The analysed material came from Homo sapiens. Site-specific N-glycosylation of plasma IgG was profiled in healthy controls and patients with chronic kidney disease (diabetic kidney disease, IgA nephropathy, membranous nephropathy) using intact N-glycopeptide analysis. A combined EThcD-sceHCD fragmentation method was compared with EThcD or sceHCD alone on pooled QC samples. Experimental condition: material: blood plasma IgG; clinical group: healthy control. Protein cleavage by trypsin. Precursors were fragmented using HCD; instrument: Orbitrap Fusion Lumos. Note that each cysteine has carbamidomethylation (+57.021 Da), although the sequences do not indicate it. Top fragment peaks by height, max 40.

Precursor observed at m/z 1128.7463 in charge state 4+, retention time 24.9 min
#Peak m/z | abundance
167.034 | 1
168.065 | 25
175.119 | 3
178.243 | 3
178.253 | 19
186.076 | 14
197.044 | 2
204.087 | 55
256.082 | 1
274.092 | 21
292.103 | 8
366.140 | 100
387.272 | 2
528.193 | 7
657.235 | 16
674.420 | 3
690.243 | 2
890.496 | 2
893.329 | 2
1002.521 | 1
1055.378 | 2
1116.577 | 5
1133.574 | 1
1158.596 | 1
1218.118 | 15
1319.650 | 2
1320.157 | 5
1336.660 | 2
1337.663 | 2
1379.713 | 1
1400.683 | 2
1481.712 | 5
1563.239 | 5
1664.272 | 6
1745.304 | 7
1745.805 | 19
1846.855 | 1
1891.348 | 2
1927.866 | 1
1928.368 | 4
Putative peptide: LDAPTNLQFVN(HexNAc5Hex6NeuAc1)ETDSTVLVR isolated at M+1
Posterior probability: 90%
Share of listed intensity explained: 78%
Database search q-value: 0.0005
Protein match: Fibronectin (FN1, P02751)
Protein positions: 997-1016
Marked peaks: HexNAc-2H2O at 168.065; y1 at 175.119; HexNAc-H2O at 186.076; HexNAc at 204.087; NeuAc-H2O at 274.092; NeuAc at 292.103; HexHexNAc at 366.140; y3 at 387.272; Hex2HexNAc at 528.193; HexHexNAcNeuAc at 657.235; y6 at 674.420; y8 at 890.496; y18++ at 1002.521; Y0++ at 1116.577; y10 at 1133.574; Y1++ at 1218.118; Y2++ at 1319.650; Y2++ isotope at 1320.157; y12 at 1379.713; Y3++ at 1400.683; Y4++ at 1481.712